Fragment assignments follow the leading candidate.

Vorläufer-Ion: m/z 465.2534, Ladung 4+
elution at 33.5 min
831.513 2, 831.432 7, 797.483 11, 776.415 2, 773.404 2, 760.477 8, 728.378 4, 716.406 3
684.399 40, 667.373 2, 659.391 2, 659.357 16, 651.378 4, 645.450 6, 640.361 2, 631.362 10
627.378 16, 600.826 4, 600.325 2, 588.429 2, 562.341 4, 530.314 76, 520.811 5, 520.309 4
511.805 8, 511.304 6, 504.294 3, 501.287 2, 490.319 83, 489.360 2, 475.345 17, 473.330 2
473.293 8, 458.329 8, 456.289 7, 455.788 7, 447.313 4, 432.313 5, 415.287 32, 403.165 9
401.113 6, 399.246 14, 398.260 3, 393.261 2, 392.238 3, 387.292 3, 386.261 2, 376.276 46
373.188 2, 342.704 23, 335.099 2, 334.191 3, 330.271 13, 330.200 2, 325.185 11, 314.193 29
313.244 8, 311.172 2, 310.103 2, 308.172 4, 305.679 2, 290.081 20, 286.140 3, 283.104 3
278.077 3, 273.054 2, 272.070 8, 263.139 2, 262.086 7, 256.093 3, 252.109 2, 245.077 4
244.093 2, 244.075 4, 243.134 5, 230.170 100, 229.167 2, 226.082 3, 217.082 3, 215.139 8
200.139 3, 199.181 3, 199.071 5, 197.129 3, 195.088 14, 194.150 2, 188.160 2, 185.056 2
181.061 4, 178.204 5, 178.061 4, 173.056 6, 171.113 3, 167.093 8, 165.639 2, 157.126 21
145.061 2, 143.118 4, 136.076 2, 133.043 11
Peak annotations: 376.276 is y1; 490.319 is y2; 627.378 is y3; 314.193 is y3^2+; 684.399 is y4; 342.704 is y4^2+; 797.483 is y5; 399.246 is y5^2+; 455.788 is y6^2+; 520.309 is y7^2+; 600.325 is y8^2+; 415.287 is b2; 530.314 is b3; 659.357 is b4; 473.293 is y2-NH3; 305.679 is y3-NH3^2+; 667.373 is y4-NH3; 334.191 is y4-NH3^2+; 511.304 is y7-H2O^2+; 398.260 is b2-NH3; 330.271 is a1; 387.292 is a2; 631.362 is a4; 143.118 is internal LG-CO; 145.061 is internal GD-CO; 167.093 is internal GH-CO; 171.113 is internal LG; 173.056 is internal GD; 195.088 is internal GH; 215.139 is internal EL-CO; 217.082 is internal DE-CO; 243.134 is internal EL; 245.077 is internal DE; 252.109 is internal HN; 262.086 is internal EC(cam)-CO; 272.070 is internal EC(cam)-H2O; 290.081 is internal EC(cam); 308.172 is internal LGH; 403.165 is internal C(cam)EL; 133.043 is C(cam) immonium; 230.170 is cleaved tag; 456.289 is y6^2+ isotope; 520.811 is y7^2+ isotope
Suggested sequence: K(tmt)GDEC(cam)ELLGHNK(tmt) [strong]
Modified residues: a TMT 6/10/11-plex tag on K1, carbamidomethylation on C5 and a TMT 6/10/11-plex tag on K12
Elemental formula: C73[13C]8H134N20[15N]2O25S
Precursor mass error: +1.3 ppm
Cleavages seen: 10 of 11
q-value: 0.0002
Source protein: Elongation factor Tu, mitochondrial (Tufm, Q8BFR5)
Precursor neutral mass: 1856.984 Da
Order not shown by the fragments: K1-G2

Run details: The origin of the sample is Mus musculus. Conditions of this sample: run type: fraction series; material: liver; genotype: Hlcs floxed; time: 24 h fasted; tmt mix: eGFP-injected control and iCre-injected Hlcs liver knockout; fraction: 18. Digestion of the proteins employed trypsin. Acquisition details: instrument Orbitrap Fusion Lumos, fragmentation HCD.